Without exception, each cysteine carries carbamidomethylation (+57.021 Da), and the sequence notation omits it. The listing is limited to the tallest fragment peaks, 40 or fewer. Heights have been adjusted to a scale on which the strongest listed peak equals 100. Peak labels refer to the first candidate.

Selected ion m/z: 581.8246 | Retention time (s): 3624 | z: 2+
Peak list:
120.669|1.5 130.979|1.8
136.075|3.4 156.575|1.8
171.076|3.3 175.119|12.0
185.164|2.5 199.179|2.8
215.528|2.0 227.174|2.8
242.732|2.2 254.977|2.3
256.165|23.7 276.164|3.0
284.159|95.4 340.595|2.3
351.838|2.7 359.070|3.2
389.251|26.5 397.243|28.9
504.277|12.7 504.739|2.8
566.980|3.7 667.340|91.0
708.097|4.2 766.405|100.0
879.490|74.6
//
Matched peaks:
y1+: 175.12
y2+: 276.16
y3+: 389.25
y4+: 504.28
y5+: 667.34
y6+: 766.41
y7+: 879.49
b2+: 171.08
b3+: 284.16
b4+: 397.24
a3+: 256.17
internal LL-CO: 199.18
internal LL: 227.17
Imm-Y: 136.08
Peptide candidates:
1) [+42.0106]-GALLVYDITR	very high
Calculated monoisotopic mass: 1161.6394 Da
Intensity explained: 94%
Bond coverage: 8 of 9
Observed mass: 1161.635 Da
Order not fixed by the main ion series: G1-A2

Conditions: Derived from Homo sapiens. Acquired with HCD fragmentation.